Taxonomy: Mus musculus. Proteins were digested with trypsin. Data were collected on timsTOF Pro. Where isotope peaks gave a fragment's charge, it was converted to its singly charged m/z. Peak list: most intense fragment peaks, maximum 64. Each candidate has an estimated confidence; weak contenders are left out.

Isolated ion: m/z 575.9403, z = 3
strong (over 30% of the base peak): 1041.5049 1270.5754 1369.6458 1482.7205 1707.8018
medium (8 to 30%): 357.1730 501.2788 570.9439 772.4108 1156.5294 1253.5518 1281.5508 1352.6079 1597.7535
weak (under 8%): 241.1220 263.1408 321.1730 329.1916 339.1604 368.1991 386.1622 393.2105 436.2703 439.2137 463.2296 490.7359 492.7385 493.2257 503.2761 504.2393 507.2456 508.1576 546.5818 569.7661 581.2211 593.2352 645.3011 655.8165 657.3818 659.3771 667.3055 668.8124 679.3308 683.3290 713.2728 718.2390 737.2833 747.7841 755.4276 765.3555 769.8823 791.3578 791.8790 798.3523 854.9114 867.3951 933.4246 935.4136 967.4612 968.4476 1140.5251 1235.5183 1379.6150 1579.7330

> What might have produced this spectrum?
QDLVNDGPDDRPAGTR (prob. 99%)

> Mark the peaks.
329.1916 y6^2+, 339.1604 b3-H2O, 357.1730 b3, 439.2137 b4-NH3, 492.7385 y9^2+, 501.2788 y5, 569.7661 y11-H2O^2+, 657.3818 y6, 667.3055 b6-H2O, 772.4108 y7, 967.4612 y9-NH3, 1041.5049 y10, 1156.5294 y11, 1253.5518 y12-NH3, 1270.5754 y12, 1352.6079 y13-NH3, 1369.6458 y13, 1482.7205 y14, 1579.7330 y15-H2O, 1597.7535 y15

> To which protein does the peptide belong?
PDZ and LIM domain protein 3 (Pdlim3, O70209), residues 209 to 224.

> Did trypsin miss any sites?
None present.

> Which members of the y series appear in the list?
y5, y6, y7, y9, y10, y11, y12, y13, y14 and y15.